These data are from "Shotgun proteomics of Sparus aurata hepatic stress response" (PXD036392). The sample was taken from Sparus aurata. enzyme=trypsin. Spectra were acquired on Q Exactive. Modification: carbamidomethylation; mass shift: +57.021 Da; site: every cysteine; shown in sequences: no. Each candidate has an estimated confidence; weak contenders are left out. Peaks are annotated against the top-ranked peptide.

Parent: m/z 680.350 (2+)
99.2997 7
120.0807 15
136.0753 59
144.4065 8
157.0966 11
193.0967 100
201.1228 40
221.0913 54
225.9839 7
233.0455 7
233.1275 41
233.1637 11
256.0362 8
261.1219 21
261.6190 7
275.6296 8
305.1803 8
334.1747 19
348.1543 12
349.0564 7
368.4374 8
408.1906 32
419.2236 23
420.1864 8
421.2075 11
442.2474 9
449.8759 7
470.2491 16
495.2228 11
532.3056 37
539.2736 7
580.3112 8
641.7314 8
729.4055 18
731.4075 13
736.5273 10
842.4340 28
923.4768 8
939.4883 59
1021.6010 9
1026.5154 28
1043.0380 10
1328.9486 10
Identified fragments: y3 +SAK at 305.1803, y4 +N at 419.2236, y5 +I at 532.3056, y7 +YF at 842.4340, y8 +P at 939.4883, y8 2+ at 470.2491, y9 +S at 1026.5154, b2 +GY at 221.0913, b3 +I at 334.1747, b4 +S at 421.2075, y2-NH3 at 201.1228, a2 at 193.0967, int(PY-CO) at 233.1275, int(PY) at 261.1219, int(SPY) at 348.1543, int(PYF) at 408.1906, int(SPYF) at 495.2228, immonium F at 120.0807, immonium Y at 136.0753
Suggested sequence: GYISPYFINSAK, probability 99%
Modifications: none; Matched intensity: 74%; Bond coverage: 7 of 11; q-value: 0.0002